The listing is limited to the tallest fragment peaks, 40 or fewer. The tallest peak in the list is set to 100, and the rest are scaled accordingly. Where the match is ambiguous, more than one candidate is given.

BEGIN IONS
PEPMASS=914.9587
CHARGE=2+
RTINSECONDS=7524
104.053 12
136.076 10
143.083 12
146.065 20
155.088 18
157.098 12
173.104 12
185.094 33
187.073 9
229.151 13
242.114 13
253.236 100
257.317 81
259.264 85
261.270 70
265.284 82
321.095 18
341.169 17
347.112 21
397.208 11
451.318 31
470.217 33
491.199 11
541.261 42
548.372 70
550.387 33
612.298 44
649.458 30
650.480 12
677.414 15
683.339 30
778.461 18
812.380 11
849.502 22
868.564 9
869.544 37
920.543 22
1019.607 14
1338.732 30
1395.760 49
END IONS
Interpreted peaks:
- 451.318: y1 +K[TMTpro]
- 550.387: y2 +V
- 649.458: y3 +V
- 869.544: y5 +GY
- 1338.732: y10
- 1395.760: y11 +G
- 321.095: b2 +[Acetyl]-MM[Oxidation]
- 491.199: b4 +LG
- 146.065: a1
- 397.208: internal LGPE
- 104.053: imm(M)
- 136.076: imm(Y)
Proposed sequence: [Acetyl]-MM[Oxidation]LGPEGGEGYVVK[TMTpro], likely, 70% / [Acetyl]-M[Oxidation]MLGPEGGEGYVVK[TMTpro], long shot, 30%
The fragments leave the site open.

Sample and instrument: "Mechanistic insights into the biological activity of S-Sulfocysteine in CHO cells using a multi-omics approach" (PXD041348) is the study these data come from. The sample originates from Cricetulus griseus. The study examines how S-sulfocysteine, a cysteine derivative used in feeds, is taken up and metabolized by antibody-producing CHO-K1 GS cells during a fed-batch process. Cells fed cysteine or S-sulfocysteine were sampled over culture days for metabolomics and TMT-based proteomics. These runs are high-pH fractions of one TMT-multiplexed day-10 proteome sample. Sample conditions: run type: fraction series; strain: CHO-K1 GS; material: cells; extract: tryptic peptides, high pH reversed-phase fraction; fraction: fraction 2. Protease for the digest: trypsin. The spectra were recorded on timsTOF Pro.